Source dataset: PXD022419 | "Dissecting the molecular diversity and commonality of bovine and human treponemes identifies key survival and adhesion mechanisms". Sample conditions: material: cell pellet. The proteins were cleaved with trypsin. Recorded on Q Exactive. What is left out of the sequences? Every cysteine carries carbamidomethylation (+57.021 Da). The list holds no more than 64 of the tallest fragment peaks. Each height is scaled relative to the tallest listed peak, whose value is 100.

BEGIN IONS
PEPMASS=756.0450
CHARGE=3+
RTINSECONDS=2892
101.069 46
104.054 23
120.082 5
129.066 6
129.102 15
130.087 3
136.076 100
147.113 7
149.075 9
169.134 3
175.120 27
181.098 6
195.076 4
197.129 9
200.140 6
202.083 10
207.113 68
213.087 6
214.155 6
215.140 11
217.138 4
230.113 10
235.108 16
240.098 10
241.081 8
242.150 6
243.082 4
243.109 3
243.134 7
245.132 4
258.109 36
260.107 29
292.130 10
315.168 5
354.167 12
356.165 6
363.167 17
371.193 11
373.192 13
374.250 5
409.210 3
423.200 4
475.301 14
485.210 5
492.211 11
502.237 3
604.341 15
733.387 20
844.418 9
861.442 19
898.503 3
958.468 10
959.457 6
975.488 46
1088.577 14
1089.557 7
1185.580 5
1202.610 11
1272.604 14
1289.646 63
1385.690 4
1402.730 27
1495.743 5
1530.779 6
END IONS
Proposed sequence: AYQEIMQLSNLNQEETAKR
Est. probability: 99%
Modifications: none; Molecular formula: C95H156N28O34S; Calculated monoisotopic mass: 2265.1059 Da; Mass error: +3.2 ppm; Explained intensity: 81%; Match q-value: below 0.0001; From protein: ParB-like partition protein (HMPREF9195_00251, A0AA87NSZ4); Precursor neutral mass: 2265.113 Da
Peak assignments:
104.054,M immonium
136.076,Y immonium
175.120,y1
200.140,internal AK
202.083,internal SN
207.113,a2
214.155,internal QL-CO
215.140,internal EI-CO
217.138,internal IM-CO
230.113,internal QE-CO
235.108,b2
240.098,internal QE-H2O
242.150,internal QL
243.109,internal NQ
243.134,internal EI
245.132,internal IM
258.109,internal QE
260.107,internal MQ
292.130,internal YQ
315.168,internal LSN
363.167,b3
371.193,internal QEI
373.192,internal IMQ
374.250,y3
475.301,y4
492.211,b4
502.237,internal QEIM
604.341,y5
733.387,y6
844.418,y7-NH3
861.442,y7
958.468,y8-NH3
959.457,b8-H2O
975.488,y8
1088.577,y9
1185.580,y10-NH3
1202.610,y10
1272.604,y11-NH3
1289.646,y11
1385.690,y12-NH3
1402.730,y12
1530.779,y13